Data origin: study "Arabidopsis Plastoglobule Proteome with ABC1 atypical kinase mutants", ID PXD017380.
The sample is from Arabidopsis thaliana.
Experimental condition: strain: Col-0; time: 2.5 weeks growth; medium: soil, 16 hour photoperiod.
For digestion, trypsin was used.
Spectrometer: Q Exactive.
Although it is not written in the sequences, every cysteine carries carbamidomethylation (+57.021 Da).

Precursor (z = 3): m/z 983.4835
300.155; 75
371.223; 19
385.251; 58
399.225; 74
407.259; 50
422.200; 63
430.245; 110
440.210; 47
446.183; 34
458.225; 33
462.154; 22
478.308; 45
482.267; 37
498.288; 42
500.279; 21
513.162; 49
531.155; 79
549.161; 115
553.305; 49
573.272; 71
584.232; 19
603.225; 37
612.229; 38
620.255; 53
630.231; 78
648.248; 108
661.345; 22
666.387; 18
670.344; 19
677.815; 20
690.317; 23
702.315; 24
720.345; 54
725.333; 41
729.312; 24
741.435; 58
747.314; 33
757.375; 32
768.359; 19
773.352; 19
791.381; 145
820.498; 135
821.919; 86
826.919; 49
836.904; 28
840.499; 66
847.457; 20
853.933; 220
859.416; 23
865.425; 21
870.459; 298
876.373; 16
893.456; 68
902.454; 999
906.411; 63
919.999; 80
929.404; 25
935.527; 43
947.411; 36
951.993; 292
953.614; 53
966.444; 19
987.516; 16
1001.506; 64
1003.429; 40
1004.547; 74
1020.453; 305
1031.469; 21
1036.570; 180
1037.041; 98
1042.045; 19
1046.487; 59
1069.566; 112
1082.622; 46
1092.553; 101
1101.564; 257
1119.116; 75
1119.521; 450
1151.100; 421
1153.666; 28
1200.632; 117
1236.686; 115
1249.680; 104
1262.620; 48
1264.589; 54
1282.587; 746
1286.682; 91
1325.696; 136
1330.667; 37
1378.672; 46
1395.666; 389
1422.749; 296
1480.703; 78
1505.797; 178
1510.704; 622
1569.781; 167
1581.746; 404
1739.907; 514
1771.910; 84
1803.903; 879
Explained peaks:
internal-VEA 300.16
internal-VVEA 399.23
y3 407.26
y4 478.31
a7 620.26
b7-H2O 630.23
b7 648.25
b14²⁺ 690.32
b8-H2O 729.31
b8 747.31
y8 820.50
y16²⁺ 853.93
y17-CH4SO²⁺ 870.46
b9 876.37
y17-H2O²⁺ 893.46
y17²⁺ 902.45
y9 935.53
b10 947.41
y18²⁺ 951.99
y19²⁺ 1001.51
y10 1036.57
y20²⁺ 1037.04
y21-CH4SO²⁺ 1069.57
y21-H2O²⁺ 1092.55
y21²⁺ 1101.56
y22²⁺ 1151.10
y23²⁺ 1200.63
y12 1236.69
y27-H2O²⁺ 1378.67
y14 1422.75
y15-CH4SO 1505.80
y15 1569.78
y17-CH4SO 1739.91
y17 1803.90
ID: SSDSGDVVEAVVPHM[+15.9949]GESITDGTLAAFLK
Confidence in the match: secure, 98%
Chemical formula: C126H202N32O47S; Calculated monoisotopic mass: 2947.4121 Da; Error: +5.6 ppm; Precursor neutral mass: 2947.429 Da; Cleavage: one end was not made by the enzyme; Order taken from the database: S1-D6, G16-E17, S18-I19, G22-A25, F27-K29